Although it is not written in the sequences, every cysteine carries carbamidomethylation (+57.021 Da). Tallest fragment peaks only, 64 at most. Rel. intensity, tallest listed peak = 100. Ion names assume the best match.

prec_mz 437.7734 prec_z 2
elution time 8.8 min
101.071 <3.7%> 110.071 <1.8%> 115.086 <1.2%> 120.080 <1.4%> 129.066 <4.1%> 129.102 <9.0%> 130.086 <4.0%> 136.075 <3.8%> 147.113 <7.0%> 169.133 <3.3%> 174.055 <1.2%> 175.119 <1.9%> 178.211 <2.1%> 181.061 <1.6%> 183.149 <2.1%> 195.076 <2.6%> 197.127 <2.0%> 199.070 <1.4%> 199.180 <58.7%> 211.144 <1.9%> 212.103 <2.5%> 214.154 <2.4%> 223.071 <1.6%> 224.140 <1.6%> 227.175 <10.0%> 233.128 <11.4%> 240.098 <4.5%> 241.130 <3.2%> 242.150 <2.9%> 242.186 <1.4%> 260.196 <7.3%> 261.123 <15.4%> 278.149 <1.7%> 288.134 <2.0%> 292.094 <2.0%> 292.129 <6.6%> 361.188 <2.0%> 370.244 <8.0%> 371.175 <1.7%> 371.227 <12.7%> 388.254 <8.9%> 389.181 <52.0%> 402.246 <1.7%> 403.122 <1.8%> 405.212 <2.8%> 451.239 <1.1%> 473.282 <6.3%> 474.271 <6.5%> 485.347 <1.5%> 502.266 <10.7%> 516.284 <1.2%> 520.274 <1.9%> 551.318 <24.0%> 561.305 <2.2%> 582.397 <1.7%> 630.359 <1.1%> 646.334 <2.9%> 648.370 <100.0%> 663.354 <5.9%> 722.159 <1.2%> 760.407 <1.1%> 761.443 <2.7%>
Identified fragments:
147.113  y(1)+
260.196  y(2)+
388.254  y(3)+
551.318  y(4)+
648.370  y(5)+
227.175  b(2)+
129.102  y(1)-H2O+
130.086  y(1)-NH3+
242.186  y(2)-H2O+
370.244  y(3)-H2O+
371.227  y(3)-NH3+
199.180  a(2)+
183.149  int. LP-CO
211.144  int. LP
214.154  int. QL-CO
233.128  int. PY-CO
242.150  int. QL
261.123  int. PY
292.129  int. YQ
389.181  int. PYQ
405.212  int. YQL
502.266  int. LPYQ
101.071  Imm-Q
136.075  Imm-Y
Interpretation: ILPYQLK
Reliability: 0.99
Modifications: none
Chemical formula: C43H71N9O10
Theoretical neutral mass: 873.5324 Da
Mass error: -0.2 ppm
Matched intensity: 81%
Bonds covered: 5 of 6
Precursor neutral mass: 873.532 Da
Order not fixed by the main ion series: none

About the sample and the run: Protein digestion was performed with trypsin. The experiment used Orbitrap Fusion Lumos as its mass spectrometer.